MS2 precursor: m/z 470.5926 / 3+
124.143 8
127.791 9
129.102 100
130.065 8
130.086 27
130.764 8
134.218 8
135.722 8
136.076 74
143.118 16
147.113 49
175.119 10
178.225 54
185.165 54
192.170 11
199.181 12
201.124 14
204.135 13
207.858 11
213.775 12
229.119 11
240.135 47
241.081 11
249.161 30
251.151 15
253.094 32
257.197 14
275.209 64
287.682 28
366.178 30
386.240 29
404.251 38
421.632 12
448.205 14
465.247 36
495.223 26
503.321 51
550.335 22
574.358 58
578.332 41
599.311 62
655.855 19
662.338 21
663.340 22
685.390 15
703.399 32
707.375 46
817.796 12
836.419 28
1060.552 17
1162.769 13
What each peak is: {"y1": 147.11, "y2": 275.21, "y3": 404.25, "y4": 503.32, "y5": 574.36, "y5 2+": 287.68, "y6": 703.40, "y9": 1060.55, "y10 2+": 599.31, "y11 2+": 655.86, "b4": 465.25, "b5": 578.33, "b6": 707.38, "b7": 836.42, "y1-H2O": 129.10, "y1-NH3": 130.09, "y2-H2O": 257.20, "y3-H2O": 386.24, "y6-H2O": 685.39, "a2": 185.17, "a5": 550.34, "internal-DL-CO": 201.12, "internal-DL": 229.12, "internal-LH": 251.15, "internal-HD": 253.09, "internal-LHD": 366.18, "internal-HDLE": 495.22}
Suggested sequence: VLHDLEEAVEKK
Est. probability: 0.99
Runners-up: -
Modified residues: none
Formula: C62H104N16O21
Cleavages seen: 11 of 11
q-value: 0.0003
Source protein: Glideosome-associated connector (PBANKA_1137800, A0A509APX7)
Protein positions: 1631-1642
Taxon: Plasmodium berghei
Observed mass: 1408.756 Da
Residues whose order the peaks leave open: none

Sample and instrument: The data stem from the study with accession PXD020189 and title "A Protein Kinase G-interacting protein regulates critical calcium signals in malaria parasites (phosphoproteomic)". Sample organism: Plasmodium berghei ANKA. The protease here was trypsin. MS/MS acquired on Orbitrap Fusion Lumos.